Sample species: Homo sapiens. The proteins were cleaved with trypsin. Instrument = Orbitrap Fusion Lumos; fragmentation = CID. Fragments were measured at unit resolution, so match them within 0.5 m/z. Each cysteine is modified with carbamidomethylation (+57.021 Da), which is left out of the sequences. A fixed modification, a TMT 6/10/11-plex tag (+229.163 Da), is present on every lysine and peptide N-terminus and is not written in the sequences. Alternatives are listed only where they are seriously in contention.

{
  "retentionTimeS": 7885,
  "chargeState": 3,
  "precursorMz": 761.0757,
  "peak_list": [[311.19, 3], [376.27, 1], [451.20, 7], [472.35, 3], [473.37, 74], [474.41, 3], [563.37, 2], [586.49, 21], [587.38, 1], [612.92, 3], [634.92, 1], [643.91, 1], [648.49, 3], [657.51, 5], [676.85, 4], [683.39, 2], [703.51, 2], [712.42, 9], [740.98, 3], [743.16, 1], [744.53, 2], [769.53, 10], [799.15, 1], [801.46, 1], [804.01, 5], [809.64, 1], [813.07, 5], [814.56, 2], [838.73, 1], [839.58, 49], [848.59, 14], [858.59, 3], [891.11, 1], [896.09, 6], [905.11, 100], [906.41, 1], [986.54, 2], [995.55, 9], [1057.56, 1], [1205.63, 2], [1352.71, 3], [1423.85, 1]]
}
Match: EYASEGEPLFAGGSAIPK [99%]
Mods: only the fixed ones; Intensity explained: 89%; Bond coverage: 9 of 17; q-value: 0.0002; Precursor neutral mass: 2280.205 Da; Order not shown by the fragments: E1-E7, P8-L9, P17-K18
Peak labels: 473.37 y2, 474.41 y2 M+1, 586.49 y3, 587.38 y3 M+1, 657.51 y4, 676.85 b10++, 712.42 b11++, 740.98 b12++, 744.53 y5, 769.53 b13++, 804.01 b14-H2O++, 813.07 b14++, 839.58 b15-H2O++, 848.59 b15++, 858.59 y7, 896.09 b16-H2O++, 905.11 b16++, 995.55 b7, 1205.63 b9, 1352.71 b10, 1423.85 b11